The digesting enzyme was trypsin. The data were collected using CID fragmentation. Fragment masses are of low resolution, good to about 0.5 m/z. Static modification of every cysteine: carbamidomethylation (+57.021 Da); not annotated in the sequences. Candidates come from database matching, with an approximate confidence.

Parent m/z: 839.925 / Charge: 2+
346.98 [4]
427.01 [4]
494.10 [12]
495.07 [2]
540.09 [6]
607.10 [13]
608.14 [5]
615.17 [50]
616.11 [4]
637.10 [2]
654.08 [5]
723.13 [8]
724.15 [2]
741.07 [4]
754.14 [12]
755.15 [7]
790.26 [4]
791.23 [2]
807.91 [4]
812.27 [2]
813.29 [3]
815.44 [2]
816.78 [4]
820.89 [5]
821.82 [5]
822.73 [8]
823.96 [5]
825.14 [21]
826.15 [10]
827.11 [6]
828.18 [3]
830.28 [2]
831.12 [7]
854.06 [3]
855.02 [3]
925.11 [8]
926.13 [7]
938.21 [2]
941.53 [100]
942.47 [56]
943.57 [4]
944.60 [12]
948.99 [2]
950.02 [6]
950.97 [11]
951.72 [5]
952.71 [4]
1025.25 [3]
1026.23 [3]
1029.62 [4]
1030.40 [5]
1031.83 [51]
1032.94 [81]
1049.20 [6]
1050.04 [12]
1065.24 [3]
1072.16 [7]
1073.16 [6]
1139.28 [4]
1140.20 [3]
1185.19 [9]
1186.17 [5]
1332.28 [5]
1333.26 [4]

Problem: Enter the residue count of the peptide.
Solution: The peptide has 15 residues.

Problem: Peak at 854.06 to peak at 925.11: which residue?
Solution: The gap comes to 71.05. The residue that fits is alanine (A), residue mass 71.04.

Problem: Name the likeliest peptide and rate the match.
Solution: [Gln->pyro-Glu]-QSVELNSIAFLFDGR [secure]

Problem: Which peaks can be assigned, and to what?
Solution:
- 346.98: y3
- 494.10: y4
- 607.10: y5
- 754.14: y6
- 825.14: y7
- 938.21: y8
- 1025.25: y9
- 1139.28: y10
- 427.01: b4
- 540.09: b5
- 654.08: b6
- 741.07: b7
- 854.06: b8
- 925.11: b9
- 1072.16: b10
- 1185.19: b11
- 637.10: b6-NH3
- 723.13: b7-H2O
- 495.07: y4 isotope
- 608.14: y5 isotope
- 755.15: y6 isotope
- 826.15: y7 isotope
- 1073.16: b10 isotope
- 1140.20: y10 isotope
- 1186.17: b11 isotope

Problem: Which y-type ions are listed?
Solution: y3, y4, y5, y6, y7, y8, y9 and y10.

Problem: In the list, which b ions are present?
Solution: b4, b5, b6, b7, b8, b9, b10 and b11.

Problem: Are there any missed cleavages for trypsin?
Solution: Count: 0.